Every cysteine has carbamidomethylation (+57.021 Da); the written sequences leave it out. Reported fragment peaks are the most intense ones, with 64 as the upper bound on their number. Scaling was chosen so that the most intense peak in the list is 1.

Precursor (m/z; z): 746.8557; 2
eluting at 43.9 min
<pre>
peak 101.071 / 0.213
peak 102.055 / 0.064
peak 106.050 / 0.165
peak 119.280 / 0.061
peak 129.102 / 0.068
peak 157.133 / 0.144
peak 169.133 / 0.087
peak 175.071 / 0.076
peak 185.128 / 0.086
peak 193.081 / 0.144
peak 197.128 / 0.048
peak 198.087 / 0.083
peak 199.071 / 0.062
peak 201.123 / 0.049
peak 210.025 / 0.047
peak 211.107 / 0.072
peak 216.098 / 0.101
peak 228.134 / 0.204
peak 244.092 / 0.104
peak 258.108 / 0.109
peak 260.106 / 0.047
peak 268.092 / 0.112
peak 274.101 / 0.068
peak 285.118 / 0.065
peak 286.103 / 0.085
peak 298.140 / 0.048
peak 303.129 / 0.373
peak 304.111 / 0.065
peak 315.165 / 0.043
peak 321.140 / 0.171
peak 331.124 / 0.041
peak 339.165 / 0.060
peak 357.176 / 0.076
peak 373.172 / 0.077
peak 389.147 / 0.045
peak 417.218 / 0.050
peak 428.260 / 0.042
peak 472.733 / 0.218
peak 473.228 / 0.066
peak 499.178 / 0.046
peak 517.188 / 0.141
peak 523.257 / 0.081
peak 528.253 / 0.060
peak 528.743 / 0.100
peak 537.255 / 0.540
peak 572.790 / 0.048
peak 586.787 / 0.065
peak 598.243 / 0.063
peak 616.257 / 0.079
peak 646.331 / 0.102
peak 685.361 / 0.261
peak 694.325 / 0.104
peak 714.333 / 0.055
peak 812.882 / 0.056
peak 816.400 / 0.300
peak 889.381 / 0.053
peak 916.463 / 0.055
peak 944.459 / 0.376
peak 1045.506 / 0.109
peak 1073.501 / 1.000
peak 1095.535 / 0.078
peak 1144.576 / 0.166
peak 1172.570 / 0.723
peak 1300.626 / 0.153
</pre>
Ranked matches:
* ALSRQEMQEVQSS (confidence 99%)
Molecular formula: C59H101N19O24S; Monoisotopic mass: 1491.6988 Da; Explained intensity: 76%; Bond coverage: 9 of 12; Taxon: Homo sapiens; Observed mass: 1491.697 Da; Cleavage: one end was not made by the enzyme; Residues whose order the peaks leave open: A1-L2, S3-R4, Q5-E6
Explained peaks:
106.050  y(1)
193.081  y(2)
321.140  y(3)
185.128  b(2)
428.260  b(4)
685.361  b(6)
816.400  b(7)
944.459  b(8)
472.733  b(8)²⁺
1073.501  b(9)
537.255  b(9)²⁺
1172.570  b(10)
586.787  b(10)²⁺
1300.626  b(11)
175.071  y(2)-H2O
303.129  y(3)-H2O
304.111  y(3)-NH3
528.253  b(9)-H2O²⁺
528.743  b(9)-NH3²⁺
157.133  a(2)
916.463  a(8)
1045.506  a(9)
1144.576  a(10)
198.087  internal QS-H2O
201.123  internal LS
216.098  internal QS
228.134  internal VQ
258.108  internal QE
260.106  internal MQ
315.165  internal VQS
339.165  internal QEV-H2O
357.176  internal QEV
389.147  internal QEM
101.071  imm. Q
102.055  imm. E

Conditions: organism=Homo sapiens. The sample: material: brain; extract: sarkosyl-insoluble fraction; method: label-free LC-MS/MS, Q Exactive Plus. Digest: trypsin. Fragmentation by HCD.